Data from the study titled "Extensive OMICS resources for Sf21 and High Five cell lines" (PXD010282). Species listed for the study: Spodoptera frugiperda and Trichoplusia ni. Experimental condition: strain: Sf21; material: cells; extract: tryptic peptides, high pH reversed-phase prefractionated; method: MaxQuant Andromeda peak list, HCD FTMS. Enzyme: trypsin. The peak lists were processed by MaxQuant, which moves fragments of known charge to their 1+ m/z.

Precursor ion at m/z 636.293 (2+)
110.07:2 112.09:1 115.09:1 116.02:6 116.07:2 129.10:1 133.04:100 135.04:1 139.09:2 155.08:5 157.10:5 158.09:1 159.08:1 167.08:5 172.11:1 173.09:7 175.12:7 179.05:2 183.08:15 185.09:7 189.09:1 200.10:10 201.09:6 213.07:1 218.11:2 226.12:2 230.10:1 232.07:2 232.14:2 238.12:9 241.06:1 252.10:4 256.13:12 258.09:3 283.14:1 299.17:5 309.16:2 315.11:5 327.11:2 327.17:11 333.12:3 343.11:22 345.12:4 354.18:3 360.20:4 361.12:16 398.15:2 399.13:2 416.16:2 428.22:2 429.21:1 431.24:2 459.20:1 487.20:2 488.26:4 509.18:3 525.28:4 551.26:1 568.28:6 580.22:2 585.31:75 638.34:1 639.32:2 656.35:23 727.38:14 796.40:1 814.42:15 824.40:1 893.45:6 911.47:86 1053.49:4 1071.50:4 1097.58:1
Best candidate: EAC[Carbamidomethyl]PSAAPGAGAGR
Conf.: confident
Molecular formula: C50H82N18O19S
Intensity explained: 89%
Order taken from the database: E1-A2, G11-A12
Fragment annotation:
112.09,Imm-R-NH3
133.04,Imm-C(cam)
155.08,internal PG
157.10,internal PS-CO
158.09,y1-NH3
159.08,internal SA
167.08,internal PS-H2O
173.09,a2
175.12,y1
183.08,b2-H2O
185.09,internal PS
200.10,internal AGA
201.09,b2
226.12,internal APG
230.10,internal C[Carbamidomethyl]P-CO
232.07,internal AC[Carbamidomethyl]
232.14,y2
238.12,internal PSA-H2O
256.13,internal PSA
258.09,internal C[Carbamidomethyl]P
283.14,internal PGAG
327.11,internal C[Carbamidomethyl]PS-H2O
327.17,internal PSAA
333.12,a3
343.11,b3-H2O
345.12,internal C[Carbamidomethyl]PS
354.18,internal PGAGA
360.20,y4
361.12,b3
416.16,internal AC[Carbamidomethyl]PS
431.24,y5
488.26,y6
568.28,y7-NH3
585.31,y7
639.32,y8-NH3
656.35,y8
727.38,y9
796.40,y10-H2O
814.42,y10
893.45,y11-H2O
911.47,y11
1053.49,y12-H2O
1071.50,y12